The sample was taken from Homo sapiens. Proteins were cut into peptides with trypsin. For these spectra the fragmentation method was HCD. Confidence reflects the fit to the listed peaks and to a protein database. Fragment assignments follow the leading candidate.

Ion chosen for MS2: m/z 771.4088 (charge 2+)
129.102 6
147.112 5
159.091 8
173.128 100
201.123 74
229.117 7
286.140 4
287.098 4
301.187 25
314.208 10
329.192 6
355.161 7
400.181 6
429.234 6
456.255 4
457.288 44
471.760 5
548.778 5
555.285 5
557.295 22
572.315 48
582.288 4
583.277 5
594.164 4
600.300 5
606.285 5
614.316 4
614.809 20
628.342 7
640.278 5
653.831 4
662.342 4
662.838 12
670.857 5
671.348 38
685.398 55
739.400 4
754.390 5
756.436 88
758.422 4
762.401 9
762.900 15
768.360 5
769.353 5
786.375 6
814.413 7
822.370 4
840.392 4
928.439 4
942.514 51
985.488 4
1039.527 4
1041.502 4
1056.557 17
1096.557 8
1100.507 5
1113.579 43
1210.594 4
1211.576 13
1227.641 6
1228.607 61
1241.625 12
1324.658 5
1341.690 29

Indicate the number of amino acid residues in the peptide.
The peptide has 14 residues.

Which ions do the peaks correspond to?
[(129.102, "y1-H2O"), (147.112, "y1"), (159.091, "immonium W"), (173.128, "a2"), (201.123, "b2"), (229.117, "internal IN(+0.98)"), (286.140, "internal IN(+0.98)G"), (287.098, "internal N(+0.98)GN"), (301.187, "y3"), (314.208, "b3"), (400.181, "internal IN(+0.98)GN"), (429.234, "b4"), (456.255, "internal AIDR"), (457.288, "y4"), (471.760, "y8++"), (548.778, "y10-NH3++"), (555.285, "y5-NH3"), (557.295, "y10++"), (572.315, "y5"), (582.288, "b6-H2O"), (583.277, "b6-NH3"), (600.300, "b6"), (614.809, "y11++"), (662.342, "y12-H2O++"), (662.838, "y12-NH3++"), (671.348, "y12++"), (685.398, "y6"), (756.436, "y7"), (762.401, "parent-H2O++"), (762.900, "parent-NH3++"), (768.360, "b7-H2O"), (769.353, "b7-NH3"), (786.375, "b7"), (840.392, "b8-NH3"), (942.514, "y8"), (1039.527, "y9-NH3"), (1056.557, "y9"), (1096.557, "y10-NH3"), (1113.579, "y10"), (1210.594, "y11-H2O"), (1211.576, "y11-NH3"), (1228.607, "y11"), (1241.625, "b11"), (1324.658, "y12-NH3"), (1341.690, "y12")]

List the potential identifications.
{"SIIN(+0.98)GNWAIDRPGK": "confident"}

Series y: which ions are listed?
y1, y3, y4, y5, y6, y7, y8, y9, y10, y11 and y12.